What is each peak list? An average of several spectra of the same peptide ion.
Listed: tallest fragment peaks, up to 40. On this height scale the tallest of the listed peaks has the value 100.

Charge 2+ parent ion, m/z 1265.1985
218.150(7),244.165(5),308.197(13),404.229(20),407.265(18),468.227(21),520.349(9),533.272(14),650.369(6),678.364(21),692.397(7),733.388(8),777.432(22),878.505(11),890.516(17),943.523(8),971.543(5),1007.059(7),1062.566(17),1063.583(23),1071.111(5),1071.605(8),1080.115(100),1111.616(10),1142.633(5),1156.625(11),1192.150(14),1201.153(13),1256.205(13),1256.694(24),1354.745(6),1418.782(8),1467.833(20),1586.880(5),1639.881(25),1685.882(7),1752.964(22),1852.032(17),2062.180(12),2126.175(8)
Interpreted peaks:
218.150 → y2
404.229 → y3
533.272 → y4
733.388 → y6
943.523 → y8
1111.616 → y10
1354.745 → y12
1467.833 → y13
1639.881 → y15
1752.964 → y16
1852.032 → y17
2062.180 → y19
1080.115 → y20++
468.227 → b4
678.364 → b6
777.432 → b7
890.516 → b8
1062.566 → b10
1418.782 → b13
1586.880 → b15
2126.175 → b20
1063.583 → b20++
1156.625 → b21++
1192.150 → b22++
1071.111 → y20-H2O++
1071.605 → y20-NH3++
650.369 → a6
1256.694 → p-NH3++
308.197 → internal PPI
407.265 → internal PPIV
520.349 → internal PPIVI
Rank 1: C[+39.9949]VKPPIVIGDISRPAPITVEWAK (confident, 99%)
Calculated monoisotopic mass: 2528.3825 Da | Matched intensity: 88% | Backbone bonds with an ion: 14 of 22 | Taxon: Escherichia coli

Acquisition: Sample source (organism): Escherichia coli. How were the ions fragmented? By HCD.